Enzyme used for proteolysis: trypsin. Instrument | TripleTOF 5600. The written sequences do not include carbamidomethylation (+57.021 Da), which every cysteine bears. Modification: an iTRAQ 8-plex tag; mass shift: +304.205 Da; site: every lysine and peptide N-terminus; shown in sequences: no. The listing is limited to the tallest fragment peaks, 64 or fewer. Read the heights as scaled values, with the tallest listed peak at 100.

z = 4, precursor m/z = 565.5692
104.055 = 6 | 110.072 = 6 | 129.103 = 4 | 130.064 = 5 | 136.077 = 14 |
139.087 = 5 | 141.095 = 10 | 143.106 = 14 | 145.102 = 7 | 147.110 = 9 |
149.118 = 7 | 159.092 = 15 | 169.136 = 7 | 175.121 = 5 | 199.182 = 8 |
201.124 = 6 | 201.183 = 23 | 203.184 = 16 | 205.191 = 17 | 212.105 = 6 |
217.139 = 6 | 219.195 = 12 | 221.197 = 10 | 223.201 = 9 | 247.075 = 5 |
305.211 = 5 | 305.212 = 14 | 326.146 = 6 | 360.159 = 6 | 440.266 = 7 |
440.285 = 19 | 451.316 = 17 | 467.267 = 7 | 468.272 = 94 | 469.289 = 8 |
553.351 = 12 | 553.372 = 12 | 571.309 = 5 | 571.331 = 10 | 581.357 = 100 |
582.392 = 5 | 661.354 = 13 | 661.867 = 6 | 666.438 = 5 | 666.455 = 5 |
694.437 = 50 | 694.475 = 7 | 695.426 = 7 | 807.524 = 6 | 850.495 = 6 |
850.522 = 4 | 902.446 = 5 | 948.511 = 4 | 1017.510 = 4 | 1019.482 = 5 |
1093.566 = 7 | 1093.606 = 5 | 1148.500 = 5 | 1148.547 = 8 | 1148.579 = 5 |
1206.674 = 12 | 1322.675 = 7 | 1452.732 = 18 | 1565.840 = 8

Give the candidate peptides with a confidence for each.
  YLLLMDLQDRNEK (confidence 0.99)

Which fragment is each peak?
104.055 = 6 imm(M) | 110.072 = 6 ? | 129.103 = 4 ? | 130.064 = 5 ? | 136.077 = 14 imm(Y) |
139.087 = 5 ? | 141.095 = 10 ? | 143.106 = 14 ? | 145.102 = 7 ? | 147.110 = 9 ? |
149.118 = 7 ? | 159.092 = 15 ? | 169.136 = 7 ? | 175.121 = 5 ? | 199.182 = 8 ? |
201.124 = 6 ? | 201.183 = 23 ? | 203.184 = 16 ? | 205.191 = 17 ? | 212.105 = 6 ? |
217.139 = 6 ? | 219.195 = 12 ? | 221.197 = 10 ? | 223.201 = 9 ? | 247.075 = 5 internal MD |
305.211 = 5 cleaved tag | 305.212 = 14 ? | 326.146 = 6 ? | 360.159 = 6 internal LMD | 440.266 = 7 ? |
440.285 = 19 a1+ | 451.316 = 17 y1+ | 467.267 = 7 ? | 468.272 = 94 b1+ | 469.289 = 8 ? |
553.351 = 12 ? | 553.372 = 12 a2+ | 571.309 = 5 ? | 571.331 = 10 ? | 581.357 = 100 b2+ |
582.392 = 5 ? | 661.354 = 13 y8++ | 661.867 = 6 ? | 666.438 = 5 ? | 666.455 = 5 a3+ |
694.437 = 50 b3+ | 694.475 = 7 ? | 695.426 = 7 ? | 807.524 = 6 b4+ | 850.495 = 6 y4+ |
850.522 = 4 ? | 902.446 = 5 ? | 948.511 = 4 y5-NH3+ | 1017.510 = 4 ? | 1019.482 = 5 ? |
1093.566 = 7 ? | 1093.606 = 5 y6+ | 1148.500 = 5 ? | 1148.547 = 8 ? | 1148.579 = 5 ? |
1206.674 = 12 y7+ | 1322.675 = 7 ? | 1452.732 = 18 y9+ | 1565.840 = 8 b10+